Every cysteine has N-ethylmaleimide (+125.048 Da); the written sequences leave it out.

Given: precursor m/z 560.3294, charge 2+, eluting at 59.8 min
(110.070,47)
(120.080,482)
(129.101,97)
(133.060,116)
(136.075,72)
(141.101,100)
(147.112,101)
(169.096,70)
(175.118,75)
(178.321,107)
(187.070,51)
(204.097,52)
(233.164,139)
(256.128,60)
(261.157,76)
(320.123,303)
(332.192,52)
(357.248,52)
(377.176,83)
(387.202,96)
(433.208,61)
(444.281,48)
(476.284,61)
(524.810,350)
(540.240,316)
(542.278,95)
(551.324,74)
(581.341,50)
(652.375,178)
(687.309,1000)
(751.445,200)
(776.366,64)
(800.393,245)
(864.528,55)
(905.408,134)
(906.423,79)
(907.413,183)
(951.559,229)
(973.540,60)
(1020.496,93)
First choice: APSLVAHSPLK
Certainty: confident
Runners-up: none in contention
Error: -0.5 ppm | Explained intensity: 32% | Backbone bonds with an ion: 9 of 10 | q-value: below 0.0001 | Peptide ends: one end was not made by the enzyme | Stretches of unproven order: P9-L10
Fragment assignments: [(147.11, "y1"), (357.25, "y3"), (444.28, "y4"), (581.34, "y5"), (652.38, "y6"), (751.45, "y7"), (864.53, "y8"), (951.56, "y9"), (476.28, "y9^2"), (524.81, "y10^2"), (169.10, "b2"), (256.13, "b3"), (973.54, "b10"), (129.10, "y1-H2O"), (141.10, "a2"), (551.32, "precursor-H2O^2"), (110.07, "Imm-H")]

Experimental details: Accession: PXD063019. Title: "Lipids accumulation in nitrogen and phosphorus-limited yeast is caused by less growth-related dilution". Species listed for the study: Yarrowia lipolytica and Rhodotorula toruloides. Experimental condition: strain: IFO0880; material: cells; method: label-free data-dependent acquisition, Orbitrap Fusion Lumos. Protein cleavage by trypsin. MS/MS fragmentation: HCD.